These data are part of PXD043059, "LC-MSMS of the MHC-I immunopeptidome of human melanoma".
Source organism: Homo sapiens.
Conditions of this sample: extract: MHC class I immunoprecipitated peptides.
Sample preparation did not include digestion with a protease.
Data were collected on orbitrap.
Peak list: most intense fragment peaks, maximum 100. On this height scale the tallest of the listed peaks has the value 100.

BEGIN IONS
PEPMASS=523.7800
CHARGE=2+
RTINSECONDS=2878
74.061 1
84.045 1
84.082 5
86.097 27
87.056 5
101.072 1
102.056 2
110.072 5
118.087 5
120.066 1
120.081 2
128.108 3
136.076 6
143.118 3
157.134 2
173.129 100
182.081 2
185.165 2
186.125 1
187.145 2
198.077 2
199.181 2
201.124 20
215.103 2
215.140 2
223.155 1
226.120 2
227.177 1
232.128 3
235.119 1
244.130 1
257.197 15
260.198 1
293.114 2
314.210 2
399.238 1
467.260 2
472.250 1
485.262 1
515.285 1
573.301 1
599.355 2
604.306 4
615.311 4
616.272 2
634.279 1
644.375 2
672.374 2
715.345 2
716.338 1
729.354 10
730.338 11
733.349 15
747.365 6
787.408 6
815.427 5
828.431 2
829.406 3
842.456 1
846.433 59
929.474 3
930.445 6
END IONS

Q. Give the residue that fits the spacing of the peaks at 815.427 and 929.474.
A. Spacing 114.047 -> asparagine (N), residue mass 114.043.

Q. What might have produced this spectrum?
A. {"SILERSENV": 0.99}

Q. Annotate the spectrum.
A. 84.045 [imm E-H2O], 86.097 [imm L/I], 87.056 [imm N], 102.056 [imm E], 118.087 [y1], 173.129 [a2], 199.181 [int. IL-CO], 201.124 [b2], 215.103 [y2-NH3], 227.177 [int. IL], 232.128 [y2], 314.210 [b3], 399.238 [int. LER], 599.355 [b5], 604.306 [y5], 715.345 [y6-H2O], 733.349 [y6], 815.427 [b7], 828.431 [y7-H2O], 829.406 [y7-NH3], 846.433 [y7], 929.474 [b8]

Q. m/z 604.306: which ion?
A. mz=604.306; ion=y5; description=the last 5 residues (RSENV), charge 1+

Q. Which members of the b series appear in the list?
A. b2, b3, b5, b7 and b8.

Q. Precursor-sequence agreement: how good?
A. Referenced to the computed m/z of 523.7775, the error is +4.8 ppm.